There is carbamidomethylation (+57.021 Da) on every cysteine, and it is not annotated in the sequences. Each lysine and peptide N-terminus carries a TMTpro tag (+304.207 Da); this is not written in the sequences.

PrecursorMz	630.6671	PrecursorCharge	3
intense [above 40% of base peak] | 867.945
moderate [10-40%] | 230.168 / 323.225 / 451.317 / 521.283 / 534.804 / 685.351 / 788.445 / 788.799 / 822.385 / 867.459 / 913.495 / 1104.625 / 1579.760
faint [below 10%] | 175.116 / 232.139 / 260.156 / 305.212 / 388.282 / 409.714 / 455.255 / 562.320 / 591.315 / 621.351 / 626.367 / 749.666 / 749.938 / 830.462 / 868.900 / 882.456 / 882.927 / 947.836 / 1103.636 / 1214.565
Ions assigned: 175.116 y_1 | 232.139 y_2 | 534.804 y_7 2+ | 685.351 y_9 2+ | 521.283 b_2 | 822.385 b_4 | 305.212 tag ion
ID: TDWDAGFKEGR
Estimated probability: 90%
Modified residues: only the fixed ones
Monoisotopic mass: 1888.9929 Da
Intensity explained: 22%
Bonds covered: 4 of 10
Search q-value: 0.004
Residues the ladder does not order: T1-D2, W3-D4, A5-E9

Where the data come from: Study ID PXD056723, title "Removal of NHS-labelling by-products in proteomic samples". Organisms in this study: Homo sapiens and Bos taurus. Recorded for this sample: strain: Expi293; material: cell line tryptic peptides; treatment: Tris quench. Digest: trypsin. These are HCD spectra acquired on Orbitrap Ascend.